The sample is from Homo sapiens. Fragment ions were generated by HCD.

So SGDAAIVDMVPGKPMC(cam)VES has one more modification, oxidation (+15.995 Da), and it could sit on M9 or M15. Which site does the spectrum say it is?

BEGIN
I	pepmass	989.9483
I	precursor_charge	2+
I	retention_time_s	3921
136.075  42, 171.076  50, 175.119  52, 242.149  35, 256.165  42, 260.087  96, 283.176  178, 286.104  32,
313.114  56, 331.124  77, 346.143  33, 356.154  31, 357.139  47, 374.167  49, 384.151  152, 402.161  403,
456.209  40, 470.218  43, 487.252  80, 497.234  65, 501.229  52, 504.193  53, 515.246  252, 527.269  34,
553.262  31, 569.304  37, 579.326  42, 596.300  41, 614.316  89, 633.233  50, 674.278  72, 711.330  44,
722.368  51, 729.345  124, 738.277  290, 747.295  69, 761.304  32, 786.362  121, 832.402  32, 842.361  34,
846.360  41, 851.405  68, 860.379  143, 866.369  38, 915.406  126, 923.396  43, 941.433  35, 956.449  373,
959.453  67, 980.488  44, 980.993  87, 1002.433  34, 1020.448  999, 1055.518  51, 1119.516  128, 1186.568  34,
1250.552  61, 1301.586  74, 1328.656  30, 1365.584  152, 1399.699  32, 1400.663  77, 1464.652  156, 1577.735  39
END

The site of modification is M15; the peptide is SGDAAIVDMVPGKPM(ox)C(cam)VES. With the modification on M15 there is a fit to y6 at 738.277, b9 at 860.379 and y9 at 1020.448; with it on M9 there is not.

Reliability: 99%
Annotated peaks: [(256.17, "int AAI"), (260.09, "b3"), (283.18, "int PGK"), (313.11, "b4-H2O"), (331.12, "b4"), (346.14, "int VDM"), (374.17, "a5"), (384.15, "b5-H2O"), (402.16, "b5"), (487.25, "a6"), (497.23, "b6-H2O"), (504.19, "int PM(ox)C(cam)V"), (515.25, "b6"), (596.30, "b7-H2O"), (614.32, "b7"), (633.23, "int PM(ox)C(cam)VE"), (674.28, "y6-CH4SO"), (711.33, "b8-H2O"), (729.35, "b8"), (738.28, "y6"), (851.41, "y16-H2O++"), (860.38, "b9"), (866.37, "y7"), (923.40, "y8"), (941.43, "b10-H2O"), (956.45, "y9-CH4SO"), (959.45, "b10"), (1002.43, "y9-H2O"), (1020.45, "y9"), (1055.52, "y10-CH4SO"), (1119.52, "y10"), (1250.55, "y11"), (1301.59, "y12-CH4SO"), (1365.58, "y12"), (1464.65, "y13"), (1577.74, "y14")]